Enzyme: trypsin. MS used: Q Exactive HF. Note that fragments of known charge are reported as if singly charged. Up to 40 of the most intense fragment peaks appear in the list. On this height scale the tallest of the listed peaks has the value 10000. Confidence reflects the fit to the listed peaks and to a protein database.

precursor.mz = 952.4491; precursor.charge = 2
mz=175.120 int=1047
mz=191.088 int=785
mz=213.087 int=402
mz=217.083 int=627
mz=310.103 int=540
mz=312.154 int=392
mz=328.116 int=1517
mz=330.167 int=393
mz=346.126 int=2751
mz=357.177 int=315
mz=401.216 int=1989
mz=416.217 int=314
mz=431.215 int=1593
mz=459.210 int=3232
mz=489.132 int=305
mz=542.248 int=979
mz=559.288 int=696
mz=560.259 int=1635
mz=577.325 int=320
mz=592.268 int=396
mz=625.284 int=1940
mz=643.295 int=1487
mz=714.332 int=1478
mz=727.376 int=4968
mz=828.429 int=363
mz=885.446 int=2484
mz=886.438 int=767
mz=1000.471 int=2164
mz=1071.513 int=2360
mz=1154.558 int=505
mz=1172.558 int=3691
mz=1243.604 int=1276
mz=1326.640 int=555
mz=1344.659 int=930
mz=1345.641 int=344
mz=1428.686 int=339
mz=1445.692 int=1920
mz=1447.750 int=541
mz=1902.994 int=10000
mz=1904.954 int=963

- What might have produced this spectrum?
  (+42.01)-STDITTATADGTPAGTPER
Chance of being right: 99%

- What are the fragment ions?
  y1 175.12, y3 401.22, y5 559.29, y7 727.38, y8 828.43, y9 885.45, y10 1000.47, y11 1071.51, y12 1172.56, y13 1243.60, y15 1445.69, b3 346.13, b4 459.21, b5 560.26, y12-H2O 1154.56, y14-H2O 1326.64, b2-H2O 213.09, b3-H2O 328.12, b5-H2O 542.25, b6-H2O 643.30, b7-H2O 714.33, a4 431.22, internal-TD 217.08, internal-TDI 330.17